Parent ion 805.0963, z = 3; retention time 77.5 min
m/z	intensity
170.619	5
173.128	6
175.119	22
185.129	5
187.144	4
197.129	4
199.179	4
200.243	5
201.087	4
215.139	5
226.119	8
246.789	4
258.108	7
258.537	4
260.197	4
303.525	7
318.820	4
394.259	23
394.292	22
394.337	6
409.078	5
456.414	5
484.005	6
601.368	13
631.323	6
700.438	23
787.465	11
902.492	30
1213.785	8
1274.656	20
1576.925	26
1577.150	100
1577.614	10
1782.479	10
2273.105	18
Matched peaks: y8 at 902.492; y6 at 700.438; y1 at 175.119; y12 at 1274.656; y5 at 601.368; y7 at 787.465; b2 at 258.108
Candidate: QEALLEIKDVGDSLDSVEALIR
ID confidence: 90%
Molecular formula: C104H177N27O38
Intensity explained: 28%
Cleavages seen: 7 of 21
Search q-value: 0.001
Source protein: Spectrin alpha chain (A0A5K4F8H0)
Neutral mass: 2412.267 Da

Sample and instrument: The sample comes from Schistosoma mansoni. Sample conditions: material: esophageal fragment; time: adult, 45 days after mouse infection. Protease: trypsin.